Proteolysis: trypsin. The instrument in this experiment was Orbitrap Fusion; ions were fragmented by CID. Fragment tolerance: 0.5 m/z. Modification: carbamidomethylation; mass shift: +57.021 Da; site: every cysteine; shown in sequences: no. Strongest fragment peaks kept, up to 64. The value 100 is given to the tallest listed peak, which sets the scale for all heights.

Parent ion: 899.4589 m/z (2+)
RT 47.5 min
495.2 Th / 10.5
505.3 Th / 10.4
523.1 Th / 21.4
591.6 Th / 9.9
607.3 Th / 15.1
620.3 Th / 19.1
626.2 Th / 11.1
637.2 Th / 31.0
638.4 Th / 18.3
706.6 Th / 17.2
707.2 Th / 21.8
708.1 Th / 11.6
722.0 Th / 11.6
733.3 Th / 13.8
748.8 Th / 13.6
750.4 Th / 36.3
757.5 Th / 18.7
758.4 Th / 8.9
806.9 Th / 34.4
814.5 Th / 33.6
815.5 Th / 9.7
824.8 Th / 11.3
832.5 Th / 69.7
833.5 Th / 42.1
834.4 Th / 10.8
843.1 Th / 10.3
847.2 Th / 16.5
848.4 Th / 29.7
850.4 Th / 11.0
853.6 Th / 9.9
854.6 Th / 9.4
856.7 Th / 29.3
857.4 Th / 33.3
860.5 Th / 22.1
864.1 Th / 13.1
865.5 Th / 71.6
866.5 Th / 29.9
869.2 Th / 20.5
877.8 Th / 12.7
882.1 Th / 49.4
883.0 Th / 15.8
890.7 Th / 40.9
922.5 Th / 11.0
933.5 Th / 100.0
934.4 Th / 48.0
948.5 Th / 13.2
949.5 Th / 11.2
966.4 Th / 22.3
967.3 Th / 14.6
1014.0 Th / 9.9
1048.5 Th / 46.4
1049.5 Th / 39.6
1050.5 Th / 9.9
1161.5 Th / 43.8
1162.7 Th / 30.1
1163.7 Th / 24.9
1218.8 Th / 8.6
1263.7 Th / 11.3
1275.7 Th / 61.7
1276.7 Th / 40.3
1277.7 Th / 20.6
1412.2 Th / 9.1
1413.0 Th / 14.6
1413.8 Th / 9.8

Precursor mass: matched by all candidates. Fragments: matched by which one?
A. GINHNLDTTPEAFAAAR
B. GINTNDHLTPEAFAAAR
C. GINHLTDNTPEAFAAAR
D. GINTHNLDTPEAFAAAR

Best fit: D
The b and y ion matches total 7 for A, 9 for B, 8 for C and 16 for D.

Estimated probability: 99%
Peak identities: 933.5 -> y9, 865.5 -> b8, 832.5 -> y8, 1275.7 -> y12, 934.4 -> y9 13C, 1048.5 -> y10, 1161.5 -> y11, 833.5 -> y8 13C, 890.7 -> prec-H2O^2+, 1276.7 -> y12 13C, 750.4 -> b7, 814.5 -> y15^2+, 637.2 -> b6, 1162.7 -> y11 13C, 866.5 -> b8 13C, 848.4 -> b8-NH3, 966.4 -> b9, 523.1 -> b5, 620.3 -> b6-NH3, 757.5 -> y14^2+, 967.3 -> b9 13C, 733.3 -> b7-NH3, 948.5 -> b9-H2O, 1263.7 -> b12, 495.2 -> a5, 505.3 -> b5-H2O